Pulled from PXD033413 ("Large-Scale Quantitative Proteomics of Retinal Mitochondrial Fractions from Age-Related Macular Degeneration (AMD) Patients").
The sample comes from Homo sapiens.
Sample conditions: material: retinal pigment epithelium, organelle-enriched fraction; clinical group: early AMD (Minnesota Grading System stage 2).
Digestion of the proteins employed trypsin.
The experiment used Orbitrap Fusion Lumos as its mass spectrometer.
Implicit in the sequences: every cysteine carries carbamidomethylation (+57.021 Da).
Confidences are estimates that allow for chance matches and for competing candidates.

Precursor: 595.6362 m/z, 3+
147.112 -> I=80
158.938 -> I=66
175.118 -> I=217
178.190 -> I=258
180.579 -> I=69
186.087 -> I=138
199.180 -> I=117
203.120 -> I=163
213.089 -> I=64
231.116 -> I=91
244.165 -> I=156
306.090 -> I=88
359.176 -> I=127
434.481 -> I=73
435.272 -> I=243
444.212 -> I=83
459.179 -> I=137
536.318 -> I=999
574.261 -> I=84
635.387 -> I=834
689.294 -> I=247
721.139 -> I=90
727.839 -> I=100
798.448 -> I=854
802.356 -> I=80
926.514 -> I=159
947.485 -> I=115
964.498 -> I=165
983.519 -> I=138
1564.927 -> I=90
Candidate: MVQQSDLGQYVTFLR
Probability correct: 99%
Lower-ranked matches: none close
Modifications: none
Precursor mass error: -3.3 ppm
Share of listed intensity explained: 72%
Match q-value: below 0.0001
Species: Homo sapiens
Order taken from the database: M1-V2, Q4-S5, F13-L14
What each peak is:
* 536.318 = y4
* 798.448 = y6
* 635.387 = y5
* 689.294 = b6
* 435.272 = y3
* 175.118 = y1
* 203.120 = a2
* 926.514 = y7
* 186.087 = internal GQ
* 983.519 = y8
* 459.179 = internal QQSD
* 359.176 = b3
* 231.116 = b2
* 574.261 = b5